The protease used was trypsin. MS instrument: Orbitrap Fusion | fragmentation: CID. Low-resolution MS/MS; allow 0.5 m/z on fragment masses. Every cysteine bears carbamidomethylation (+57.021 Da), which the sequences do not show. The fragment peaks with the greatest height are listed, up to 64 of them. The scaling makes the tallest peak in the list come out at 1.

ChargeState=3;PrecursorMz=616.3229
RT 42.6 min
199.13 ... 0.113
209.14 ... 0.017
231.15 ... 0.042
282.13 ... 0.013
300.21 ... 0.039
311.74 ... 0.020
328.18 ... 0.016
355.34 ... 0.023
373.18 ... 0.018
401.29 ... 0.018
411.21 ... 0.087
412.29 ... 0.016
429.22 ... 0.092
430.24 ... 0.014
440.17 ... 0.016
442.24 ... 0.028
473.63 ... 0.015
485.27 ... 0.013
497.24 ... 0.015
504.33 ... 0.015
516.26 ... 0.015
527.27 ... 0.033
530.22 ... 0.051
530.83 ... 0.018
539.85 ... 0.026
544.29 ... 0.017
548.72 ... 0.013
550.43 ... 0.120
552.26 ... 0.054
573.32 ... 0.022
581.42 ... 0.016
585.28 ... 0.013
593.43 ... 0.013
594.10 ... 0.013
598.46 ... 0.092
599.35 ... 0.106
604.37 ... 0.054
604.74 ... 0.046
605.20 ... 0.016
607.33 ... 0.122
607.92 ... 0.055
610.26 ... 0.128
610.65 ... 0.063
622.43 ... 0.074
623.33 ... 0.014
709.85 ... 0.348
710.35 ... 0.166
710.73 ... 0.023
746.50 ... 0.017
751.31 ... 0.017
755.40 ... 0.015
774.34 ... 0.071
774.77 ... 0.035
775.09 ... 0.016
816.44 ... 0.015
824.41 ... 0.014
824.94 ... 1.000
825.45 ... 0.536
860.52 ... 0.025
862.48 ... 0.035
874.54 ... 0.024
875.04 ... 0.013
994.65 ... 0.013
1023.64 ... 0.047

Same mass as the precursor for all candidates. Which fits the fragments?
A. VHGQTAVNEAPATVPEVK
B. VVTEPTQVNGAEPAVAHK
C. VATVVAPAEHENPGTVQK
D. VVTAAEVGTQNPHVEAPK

Option B.

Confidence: 0.99
Annotated peaks: y3 355.34, y6 622.43, y14^2 709.85, y15^2 774.34, y16^2 824.94, y16^3 550.43, y17^2 874.54, b2 199.13, b3 300.21, b4 429.22, y9-NH3 862.48, b4-H2O 411.21, b11-H2O^2 539.85, a6 599.35, b4-H2O+i 412.29, b4+i 430.24, y6+i 623.33